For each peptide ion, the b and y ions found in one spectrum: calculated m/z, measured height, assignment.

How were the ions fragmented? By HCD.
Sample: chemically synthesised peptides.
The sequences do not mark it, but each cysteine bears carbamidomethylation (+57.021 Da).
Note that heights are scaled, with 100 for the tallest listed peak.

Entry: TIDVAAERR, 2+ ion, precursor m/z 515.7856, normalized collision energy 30
175.119/78.0 [y1]
215.139/36.0 [b2]
330.166/35.0 [b3]
331.220/39.0 [y2]
351.206/100.0 [y6++]
408.720/27.0 [y7++]
465.262/16.0 [y8++]
500.271/18.0 [b5]
602.337/19.0 [y5]
816.432/22.0 [y7]
856.452/23.0 [b8]

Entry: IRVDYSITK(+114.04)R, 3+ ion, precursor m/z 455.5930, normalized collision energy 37
175.119/28.0 [y1]
242.648/2.0 [b4++]
259.656/1.0 [y3++]
270.192/8.0 [b2]
367.695/2.0 [b6++]
369.261/2.0 [b3]
417.257/19.0 [y2]
484.288/100.0 [b4]
518.305/96.0 [y3]
631.389/25.0 [y4]
647.351/30.0 [b5]
718.421/12.0 [y5]
734.383/33.0 [b6]
847.467/2.0 [b7]

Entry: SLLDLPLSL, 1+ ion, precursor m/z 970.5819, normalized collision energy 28
201.123/100.0 [b2]
219.134/42.0 [y2]
314.207/45.0 [b3]
332.218/17.0 [y3]
429.234/71.0 [b4]
542.318/89.0 [b5]
639.371/57.0 [b6]
752.455/21.0 [b7]
770.466/6.0 [y7]
839.487/52.0 [b8]

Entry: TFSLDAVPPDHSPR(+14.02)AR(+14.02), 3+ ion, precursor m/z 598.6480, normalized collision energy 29
189.135/4.0 [y1]
249.123/20.0 [b2]
336.155/10.0 [b3]
376.220/26.0 [y6++]
433.733/3.0 [y7++]
482.260/1.0 [y8++]
530.786/100.0 [y9++]
564.266/1.0 [b5]
580.320/21.0 [y10++]
615.839/30.0 [y11++]
635.304/2.0 [b6]
673.352/44.0 [y12++]
729.894/16.0 [y13++]
751.432/5.0 [y6]
773.410/56.0 [y14++]
1060.565/4.0 [y9]

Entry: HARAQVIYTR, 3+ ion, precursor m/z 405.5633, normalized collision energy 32
175.119/27.0 [y1]
183.106/4.0 [b3++]
209.103/5.0 [b2]
218.624/1.0 [b4++]
276.167/9.0 [y2]
282.654/28.0 [b5++]
332.188/16.0 [b6++]
365.204/2.0 [b3]
388.730/8.0 [b7++]
436.242/8.0 [b4]
439.230/46.0 [y3]
470.262/1.0 [b8++]
503.793/10.0 [y8++]
539.312/100.0 [y9++]
552.314/36.0 [y4]
564.300/18.0 [b5]
651.382/10.0 [y5]
663.369/14.0 [b6]
776.453/5.0 [b7]
779.441/3.0 [y6]
850.478/9.0 [y7]
939.516/1.0 [b8]

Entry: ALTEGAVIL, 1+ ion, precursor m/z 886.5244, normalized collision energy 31
185.128/11.2 [b2]
245.186/10.2 [y2]
286.176/10.2 [b3]
415.219/7.1 [b4]
472.240/15.3 [b5]
543.277/100.0 [b6]
642.346/73.5 [b7]
755.430/11.2 [b8]

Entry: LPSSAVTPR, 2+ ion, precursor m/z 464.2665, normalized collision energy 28
211.144/10.0 [b2]
272.172/2.0 [y2]
298.176/2.0 [b3]
373.219/8.0 [y3]
407.725/100.0 [y8++]
472.288/14.0 [y4]
543.325/9.0 [y5]
630.357/23.0 [y6]
717.389/53.0 [y7]
814.442/16.0 [y8]

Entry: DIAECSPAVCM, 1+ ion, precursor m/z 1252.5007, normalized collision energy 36
229.118/30.0 [b2]
300.155/42.0 [b3]
310.089/90.0 [y2]
409.157/28.0 [y3]
429.198/40.0 [b4]
480.194/8.0 [y4]
577.247/100.0 [y5]
589.229/10.0 [b5]
664.279/12.0 [y6]
676.261/12.0 [b6]
773.313/3.0 [b7]
844.351/7.0 [b8]
943.419/3.0 [b9]

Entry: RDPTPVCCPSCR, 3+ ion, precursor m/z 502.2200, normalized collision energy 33
175.119/9.0 [y1]
235.622/3.0 [b4++]
260.121/11.0 [y4++]
272.135/8.0 [b2]
284.148/12.0 [b5++]
333.682/4.0 [b6++]
335.150/3.0 [y2]
340.136/5.0 [y5++]
369.188/2.0 [b3]
413.697/2.0 [b7++]
420.151/6.0 [y6++]
422.182/11.0 [y3]
470.236/78.0 [b4]
518.212/4.0 [y8++]
519.234/100.0 [y4]
666.357/49.0 [b6]
679.265/43.0 [y5]
826.388/10.0 [b7]
839.296/57.0 [y6]
938.364/5.0 [y7]
986.418/2.0 [b8]
1035.417/2.0 [y8]

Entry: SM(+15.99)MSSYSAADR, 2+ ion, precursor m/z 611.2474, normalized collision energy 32
175.119/21.0 [y1]
235.075/24.0 [b2]
290.146/7.0 [y2]
361.183/11.0 [y3]
366.115/15.0 [b3]
432.220/17.0 [y4]
453.147/3.0 [b4]
519.252/49.0 [y5]
567.731/4.0 [y10++]
682.315/48.0 [y6]
769.348/47.0 [y7]
856.380/100.0 [y8]
987.420/4.0 [y9]

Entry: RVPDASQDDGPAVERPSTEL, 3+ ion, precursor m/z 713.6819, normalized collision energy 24
132.102/29.0 [y1]
256.177/34.0 [b2]
261.145/9.0 [y2]
270.150/2.0 [b5++]
313.666/5.0 [b6++]
362.192/5.0 [y3]
377.696/4.0 [b7++]
435.209/7.0 [b8++]
465.748/4.0 [y8++]
468.257/20.0 [b4]
492.723/7.0 [b9++]
521.233/22.0 [b10++]
539.294/34.0 [b5]
546.277/38.0 [y5]
549.793/99.0 [y10++]
569.760/33.0 [b11++]
578.304/21.0 [y11++]
605.278/51.0 [b12++]
626.326/21.0 [b6]
635.817/2.0 [y12++]
654.813/15.0 [b13++]
693.331/2.0 [y13++]
702.378/36.0 [y6]
719.334/5.0 [b14++]
754.384/19.0 [b7]
757.360/2.0 [y14++]
797.384/68.0 [b15++]
831.421/100.0 [y7]
845.911/1.0 [b16++]
869.411/18.0 [b8]
889.427/10.0 [b17++]
930.489/58.0 [y8]
939.951/20.0 [b18++]
942.435/3.0 [y18++]
984.438/38.0 [b9]
1001.526/24.0 [y9]
1004.472/59.0 [b19++]
1041.460/78.0 [b10]
1098.579/30.0 [y10]
1155.600/13.0 [y11]
1209.549/15.0 [b12]
1270.627/4.0 [y12]
1385.654/6.0 [y13]

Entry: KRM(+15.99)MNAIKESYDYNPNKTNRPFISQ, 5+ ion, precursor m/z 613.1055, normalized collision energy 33
147.076/100.0 [y1]
234.108/46.0 [y2]
285.203/2.0 [b2]
339.165/2.0 [b5++]
373.532/2.0 [b9+++]
374.683/11.0 [b6++]
402.542/2.0 [b10+++]
431.225/13.0 [b7++]
432.239/2.0 [b3]
495.239/16.0 [b12+++]
545.804/4.0 [y9++]
549.594/7.0 [b13+++]
559.794/20.0 [b9++]
563.279/3.0 [b4]
587.608/8.0 [b14+++]
591.314/3.0 [y5]
602.825/7.0 [y10++]
603.310/11.0 [b10++]
651.352/26.0 [y11++]
677.322/8.0 [b5]
684.842/13.0 [b11++]
708.373/22.0 [y12++]
734.354/15.0 [b18+++]
742.355/38.0 [b12++]
748.359/9.0 [b6]
789.905/4.0 [y13++]
823.887/20.0 [b13++]
824.402/17.0 [b20+++]
847.418/6.0 [y14++]
861.458/24.0 [y7]
880.908/25.0 [b14++]
905.776/7.0 [b22+++]
962.505/11.0 [y8]
1090.600/4.0 [y9]

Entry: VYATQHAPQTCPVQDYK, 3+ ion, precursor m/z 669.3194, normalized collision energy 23
147.113/1.0 [y1]
263.139/30.3 [b2]
310.176/7.1 [y2]
334.176/4.0 [b3]
375.195/5.1 [y6++]
425.203/2.0 [y3]
435.224/1.0 [b4]
455.210/4.0 [y7++]
498.749/7.1 [b9++]
505.734/3.0 [y8++]
549.272/5.1 [b10++]
553.262/1.0 [y4]
618.290/9.1 [y10++]
629.288/7.1 [b11++]
653.808/2.0 [y11++]
722.338/4.0 [y12++]
749.383/34.4 [y6]
771.378/6.1 [b7]
786.367/3.0 [y13++]
836.891/19.2 [y14++]
872.410/100.0 [y15++]
909.413/6.1 [y7]
953.941/20.2 [y16++]
996.490/4.0 [b9]
1010.461/8.1 [y8]
1097.537/2.0 [b10]
1235.573/5.1 [y10]
1257.568/3.0 [b11]